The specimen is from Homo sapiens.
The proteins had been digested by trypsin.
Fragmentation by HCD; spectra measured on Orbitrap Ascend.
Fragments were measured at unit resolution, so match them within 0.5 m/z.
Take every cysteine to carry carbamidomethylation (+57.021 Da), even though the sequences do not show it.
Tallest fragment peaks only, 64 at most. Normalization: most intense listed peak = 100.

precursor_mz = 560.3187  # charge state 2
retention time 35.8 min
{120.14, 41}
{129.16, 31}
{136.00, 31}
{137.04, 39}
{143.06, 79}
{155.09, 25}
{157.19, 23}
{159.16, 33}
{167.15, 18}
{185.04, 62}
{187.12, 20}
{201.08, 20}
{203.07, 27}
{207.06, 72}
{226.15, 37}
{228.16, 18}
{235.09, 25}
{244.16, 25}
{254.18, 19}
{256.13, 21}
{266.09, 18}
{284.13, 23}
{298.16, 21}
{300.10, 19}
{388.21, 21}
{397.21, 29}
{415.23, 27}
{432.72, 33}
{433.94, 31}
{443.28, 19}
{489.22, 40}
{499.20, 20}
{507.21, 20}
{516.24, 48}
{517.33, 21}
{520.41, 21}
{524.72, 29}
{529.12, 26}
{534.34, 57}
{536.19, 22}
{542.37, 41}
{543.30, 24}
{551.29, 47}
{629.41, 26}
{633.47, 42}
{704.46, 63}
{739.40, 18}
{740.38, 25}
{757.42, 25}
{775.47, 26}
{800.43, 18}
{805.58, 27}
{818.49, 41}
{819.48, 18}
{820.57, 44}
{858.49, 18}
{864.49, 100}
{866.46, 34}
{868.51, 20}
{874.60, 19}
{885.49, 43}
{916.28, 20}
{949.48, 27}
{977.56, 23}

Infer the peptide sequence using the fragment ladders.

The neutral mass of the precursor (m/z 560.3187, 2+) is 1118.623 Da.

y ladder (C-terminus first), start = water + proton (19.018):
y? 185.04: +166.02 = an unresolved gap
y? 298.16: +113.12 = L/I
y? 397.21: +99.05 = V
y? 534.34: +137.13 = H
y? 633.47: +99.13 = V
y? 704.46: +70.99 = A
y? 864.49: +160.03 = C(+57.02)
y? 977.56: +113.07 = L/I
From the last y ion up to MH+: 142.07 = possibly A + A

b ions read from the N-terminal end; the starting point is a proton (1.007):
b2 143.06: +142.05 = possibly A + A
b3 256.13: +113.07 = L/I

Reading, N- to C-terminus: (142.05 Da)LCAVHVL(166.02 Da) (unresolved stretches are given as masses). Each L may be isoleucine.

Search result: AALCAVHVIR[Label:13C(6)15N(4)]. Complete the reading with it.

142.05: AA, 142.074 by calculation
166.02: R[Label:13C(6)15N(4)], 166.109 by calculation
The whole peptide comes to 1118.626 Da, against 1118.623 measured.

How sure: very high
Peak labels: {"185.04": "y1", "298.16": "y2", "397.21": "y3", "534.34": "y4", "633.47": "y5", "704.46": "y6", "864.49": "y7", "432.72": "y7²⁺", "977.56": "y8", "489.22": "y8²⁺", "143.06": "b2", "256.13": "b3", "167.15": "y1-H2O", "516.24": "y4-H2O", "228.16": "a3", "388.21": "a4", "551.29": "p-H2O²⁺"}